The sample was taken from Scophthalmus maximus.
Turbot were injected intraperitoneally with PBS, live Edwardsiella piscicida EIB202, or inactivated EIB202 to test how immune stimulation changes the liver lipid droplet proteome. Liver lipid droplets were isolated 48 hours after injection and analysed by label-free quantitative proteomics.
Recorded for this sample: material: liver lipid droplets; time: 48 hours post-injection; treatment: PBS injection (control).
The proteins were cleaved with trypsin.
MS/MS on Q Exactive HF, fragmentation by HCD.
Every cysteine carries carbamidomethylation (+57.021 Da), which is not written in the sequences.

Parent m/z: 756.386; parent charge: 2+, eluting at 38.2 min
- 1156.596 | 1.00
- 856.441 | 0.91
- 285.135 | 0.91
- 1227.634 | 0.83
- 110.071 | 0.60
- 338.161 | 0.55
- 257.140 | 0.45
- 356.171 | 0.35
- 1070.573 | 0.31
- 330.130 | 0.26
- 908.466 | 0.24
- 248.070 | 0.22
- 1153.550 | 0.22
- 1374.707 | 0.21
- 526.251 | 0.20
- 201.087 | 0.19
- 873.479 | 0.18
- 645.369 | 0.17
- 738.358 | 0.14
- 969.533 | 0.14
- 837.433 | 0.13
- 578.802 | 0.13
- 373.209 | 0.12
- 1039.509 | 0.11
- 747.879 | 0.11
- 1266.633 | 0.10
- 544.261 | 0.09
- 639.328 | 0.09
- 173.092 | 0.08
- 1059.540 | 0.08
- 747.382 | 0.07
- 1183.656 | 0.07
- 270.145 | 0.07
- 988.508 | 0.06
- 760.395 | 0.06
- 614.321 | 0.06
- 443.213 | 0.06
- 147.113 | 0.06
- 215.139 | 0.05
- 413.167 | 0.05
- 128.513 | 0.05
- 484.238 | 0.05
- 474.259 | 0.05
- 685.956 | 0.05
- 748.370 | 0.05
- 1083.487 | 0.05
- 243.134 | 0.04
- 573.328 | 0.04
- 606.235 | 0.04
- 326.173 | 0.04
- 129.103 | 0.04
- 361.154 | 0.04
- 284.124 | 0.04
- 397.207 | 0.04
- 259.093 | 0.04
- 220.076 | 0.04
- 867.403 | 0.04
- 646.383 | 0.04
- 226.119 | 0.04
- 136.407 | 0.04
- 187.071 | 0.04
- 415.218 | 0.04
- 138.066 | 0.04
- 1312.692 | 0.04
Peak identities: imm. H = 110.071, int AD = 187.071, a2 = 257.140, int PAD = 284.124, b2 = 285.135, b3-H2O = 338.161, b3 = 356.171, int PADL = 397.207, int DLDV = 443.213, y11(2+) = 578.802, y12(2+) = 614.321, y6 = 645.369, prec-H2O(2+) = 747.382, prec-H2O(2+) M+1 = 747.879, y7 = 760.395, b8 = 867.403, y8 = 873.479, y9 = 988.508, y10 = 1059.540, y11 = 1156.596, y12 = 1227.634, y13 = 1374.707
What it could be:
1) HFAPADLDVNLSGR: high
Modified residues: none
Calculated mass: 1510.7528 Da
Bonds covered: 8 of 13
Observed mass: 1510.757 Da
Likely co-fragmented peptide: SCINMAVCQGFVK, charge 2, m/z 757.35; its peaks: y1 = 147.113, b2 = 248.070, b3 = 361.154, b5 = 606.235, y6 = 738.358, y7 = 837.433, y8 = 908.466, y9 = 1039.509, y10 = 1153.550, y11 = 1266.633